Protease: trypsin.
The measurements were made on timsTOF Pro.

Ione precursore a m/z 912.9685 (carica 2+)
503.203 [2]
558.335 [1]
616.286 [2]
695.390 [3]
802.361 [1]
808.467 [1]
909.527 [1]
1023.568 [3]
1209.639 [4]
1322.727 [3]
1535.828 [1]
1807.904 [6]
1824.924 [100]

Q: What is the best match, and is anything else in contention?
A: SSDNVLWNTLHAQALR, confident

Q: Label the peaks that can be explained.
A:
- 1824.924: precursor
- 1209.639: y10
- 1322.727: y11
- 1023.568: y9
- 695.390: y6
- 616.286: b6
- 503.203: b5
- 1535.828: y13
- 909.527: y8
- 558.335: y5
- 808.467: y7
- 802.361: b7

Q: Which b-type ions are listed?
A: b5, b6 and b7.

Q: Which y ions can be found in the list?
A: y5, y6, y7, y8, y9, y10, y11 and y13.

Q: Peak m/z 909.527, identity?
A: m/z 909.527 is labelled y8, which refers to the last 8 residues (TLHAQALR), charge 1+.